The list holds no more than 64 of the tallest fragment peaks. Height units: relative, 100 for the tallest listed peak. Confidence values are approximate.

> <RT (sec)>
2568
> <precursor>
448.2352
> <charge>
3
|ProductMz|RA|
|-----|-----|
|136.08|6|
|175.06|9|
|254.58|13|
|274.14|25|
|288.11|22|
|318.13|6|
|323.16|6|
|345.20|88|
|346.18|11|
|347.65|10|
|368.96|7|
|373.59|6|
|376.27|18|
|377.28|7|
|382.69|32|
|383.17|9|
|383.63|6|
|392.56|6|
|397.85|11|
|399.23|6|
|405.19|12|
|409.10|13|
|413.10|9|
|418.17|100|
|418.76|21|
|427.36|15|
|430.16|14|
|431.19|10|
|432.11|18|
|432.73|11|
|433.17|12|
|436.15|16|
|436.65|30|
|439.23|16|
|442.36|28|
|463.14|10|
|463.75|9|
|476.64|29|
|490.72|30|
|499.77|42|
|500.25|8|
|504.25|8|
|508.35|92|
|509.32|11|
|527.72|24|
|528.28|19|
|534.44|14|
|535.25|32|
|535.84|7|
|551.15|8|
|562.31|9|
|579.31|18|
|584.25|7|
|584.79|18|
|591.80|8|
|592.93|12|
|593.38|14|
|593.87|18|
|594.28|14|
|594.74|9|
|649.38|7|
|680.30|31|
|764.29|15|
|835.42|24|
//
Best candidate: [TMTpro]-AASDDAYAVR
Assignment confidence: very strong, 99%
Molecular formula: C51[13C]7H92N14[15N]2O20
Share of listed intensity explained: 55%
From protein: Mycothiol-dependent maleylpyruvate isomerase metal-binding domain-containing protein (KY5_3651c, A0A291QAF0)
Taxon: Streptomyces formicae
Neutral mass: 1341.684 Da
Ion assignments:
418.17,b6^2
508.35,y4
345.20,y3
499.77,b7^2
535.25,b8^2
382.69,b5^2
490.72,b7-18^2
442.36,p-18^3
274.14,y2
835.42,b6
579.31,y5
376.27,b1
584.79,b9^2
764.29,b5
534.44,b3
405.19,y7^2
509.32,y4+i
347.65,y6^2
562.31,y5-17
175.06,y1
649.38,b4
373.59,b5-18^2
136.08,immonium Y

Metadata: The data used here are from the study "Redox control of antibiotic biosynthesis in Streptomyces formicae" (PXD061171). The biological source of the sample is Streptomyces formicae. Sample conditions: material: whole-cell biomass; medium: SFM agar; time: 5 days growth. The digest was prepared with trypsin. The instrument in this experiment was Orbitrap Eclipse; ions were fragmented by CID. The fragment scans are low resolution (about ±0.5 m/z).